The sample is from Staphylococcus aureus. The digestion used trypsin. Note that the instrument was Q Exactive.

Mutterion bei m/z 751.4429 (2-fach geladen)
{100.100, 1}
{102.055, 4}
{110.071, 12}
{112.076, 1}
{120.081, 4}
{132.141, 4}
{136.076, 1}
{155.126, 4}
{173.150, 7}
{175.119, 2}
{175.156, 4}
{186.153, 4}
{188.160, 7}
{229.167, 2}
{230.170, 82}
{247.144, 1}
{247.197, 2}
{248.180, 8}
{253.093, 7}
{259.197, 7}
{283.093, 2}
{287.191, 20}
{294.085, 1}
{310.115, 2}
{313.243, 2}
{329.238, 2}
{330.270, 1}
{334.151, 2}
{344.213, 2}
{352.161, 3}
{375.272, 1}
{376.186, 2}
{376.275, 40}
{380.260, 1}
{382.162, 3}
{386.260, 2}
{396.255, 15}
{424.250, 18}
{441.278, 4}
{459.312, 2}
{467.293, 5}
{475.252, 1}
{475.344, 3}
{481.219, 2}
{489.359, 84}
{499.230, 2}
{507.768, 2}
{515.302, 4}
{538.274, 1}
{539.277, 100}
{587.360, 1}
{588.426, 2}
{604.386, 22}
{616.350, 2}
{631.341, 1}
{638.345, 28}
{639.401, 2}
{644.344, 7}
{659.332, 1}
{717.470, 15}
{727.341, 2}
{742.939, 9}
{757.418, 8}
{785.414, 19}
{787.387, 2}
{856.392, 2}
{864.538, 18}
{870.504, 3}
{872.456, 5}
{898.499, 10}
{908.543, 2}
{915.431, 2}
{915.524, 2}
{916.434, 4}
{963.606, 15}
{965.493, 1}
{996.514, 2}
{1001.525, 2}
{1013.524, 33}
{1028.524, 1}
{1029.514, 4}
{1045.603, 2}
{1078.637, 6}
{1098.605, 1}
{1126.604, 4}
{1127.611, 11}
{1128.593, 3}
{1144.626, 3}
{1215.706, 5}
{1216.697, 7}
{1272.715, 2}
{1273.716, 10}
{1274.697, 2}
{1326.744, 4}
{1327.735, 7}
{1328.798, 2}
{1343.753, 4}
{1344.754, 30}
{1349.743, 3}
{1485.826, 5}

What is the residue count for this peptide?
9 residues.

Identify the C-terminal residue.
That is lysine (K).

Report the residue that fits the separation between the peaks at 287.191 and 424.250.
The residue mass of histidine (H) is 137.059, which matches the gap of 137.059.

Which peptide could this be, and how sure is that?
[TMT6plex]-GHDVFLDLK[TMT6plex] (high, 99%)

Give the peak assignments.
376.275 y1+
489.359 y2+
604.386 y3+
717.470 y4+
864.538 y5+
963.606 y6+
1078.637 y7+
287.191 b1+
424.250 b2+
539.277 b3+
638.345 b4+
785.414 b5+
898.499 b6+
1013.524 b7+
1126.604 b8+
587.360 y3-NH3+
259.197 a1+
396.255 a2+
757.418 a5+
870.504 a6+
247.144 int VF
253.093 int HD
352.161 int HDV
376.186 int FLD
475.252 int DVFL
499.230 int HDVF
110.071 imm(H)
120.081 imm(F)
230.170 whole tag

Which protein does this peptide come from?
Orotidine 5'-phosphate decarboxylase (pyrF, P65595), residues 52 to 60.

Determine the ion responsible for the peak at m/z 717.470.
m/z 717.470 is y4+: the last 4 residues (LDLK), charge 1+.